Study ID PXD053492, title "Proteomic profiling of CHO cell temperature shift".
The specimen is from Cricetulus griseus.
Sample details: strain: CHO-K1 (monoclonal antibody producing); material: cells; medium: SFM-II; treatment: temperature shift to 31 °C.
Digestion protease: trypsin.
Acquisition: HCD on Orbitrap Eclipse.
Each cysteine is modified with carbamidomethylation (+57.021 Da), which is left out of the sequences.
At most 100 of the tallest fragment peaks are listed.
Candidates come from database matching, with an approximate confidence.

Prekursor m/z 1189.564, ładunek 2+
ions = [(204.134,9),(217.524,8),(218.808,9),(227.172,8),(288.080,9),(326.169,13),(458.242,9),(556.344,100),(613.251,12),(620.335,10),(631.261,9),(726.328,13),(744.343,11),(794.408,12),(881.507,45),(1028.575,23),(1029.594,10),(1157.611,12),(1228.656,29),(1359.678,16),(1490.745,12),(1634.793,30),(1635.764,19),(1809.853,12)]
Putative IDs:
* DGDLTELGSMMAEFPLDPQLAK, 90%
Theoretical neutral mass: 2377.1181 Da
Matched intensity: 76%
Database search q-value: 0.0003
Neutral mass: 2377.113 Da
Labelled peaks:
| m/z | ion |
|---|---|
| 556.344 | y5+ |
| 881.507 | y8+ |
| 1634.793 | y15+ |
| 1228.656 | y11+ |
| 1028.575 | y9+ |
| 1359.678 | y12+ |
| 726.328 | b7-H2O+ |
| 326.169 | internal PLD |
| 1490.745 | y13+ |
| 1157.611 | y10+ |
| 613.251 | b6-H2O+ |
| 744.343 | b7+ |
| 288.080 | b3+ |
| 631.261 | b6+ |